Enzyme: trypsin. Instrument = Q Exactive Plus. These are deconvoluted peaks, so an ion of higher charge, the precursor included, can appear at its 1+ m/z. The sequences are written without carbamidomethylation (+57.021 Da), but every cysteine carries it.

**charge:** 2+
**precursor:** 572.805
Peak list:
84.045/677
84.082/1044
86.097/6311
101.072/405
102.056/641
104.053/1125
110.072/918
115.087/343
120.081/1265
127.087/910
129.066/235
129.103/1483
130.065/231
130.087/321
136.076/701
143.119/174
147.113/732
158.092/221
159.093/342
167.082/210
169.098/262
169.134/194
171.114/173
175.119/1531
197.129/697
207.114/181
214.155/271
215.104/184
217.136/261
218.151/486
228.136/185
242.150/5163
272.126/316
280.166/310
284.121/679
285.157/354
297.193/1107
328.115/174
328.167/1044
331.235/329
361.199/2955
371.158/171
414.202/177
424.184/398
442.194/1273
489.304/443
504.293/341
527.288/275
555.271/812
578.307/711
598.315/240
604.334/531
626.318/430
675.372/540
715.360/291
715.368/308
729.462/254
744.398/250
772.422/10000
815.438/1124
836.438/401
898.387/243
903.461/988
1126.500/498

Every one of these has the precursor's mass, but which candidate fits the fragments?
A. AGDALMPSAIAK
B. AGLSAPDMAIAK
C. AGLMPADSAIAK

Answer: C

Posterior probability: 99%
Peak annotations: {"147.11": "y(1)+", "218.15": "y(2)+", "331.24": "y(3)+", "489.30": "y(5)+", "604.33": "y(6)+", "675.37": "y(7)+", "772.42": "y(8)+", "903.46": "y(9)+", "129.07": "b(2)+", "242.15": "b(3)+", "129.10": "y(1)-H2O+", "130.09": "y(1)-NH3+", "101.07": "a(2)+", "214.16": "a(3)+", "143.12": "int(GL-CO)", "169.10": "int(PA)", "171.11": "int(GL)", "371.16": "int(PADS)", "442.19": "int(PADSA)", "84.08": "Imm-K-NH3", "86.10": "Imm-L/I", "104.05": "Imm-M"}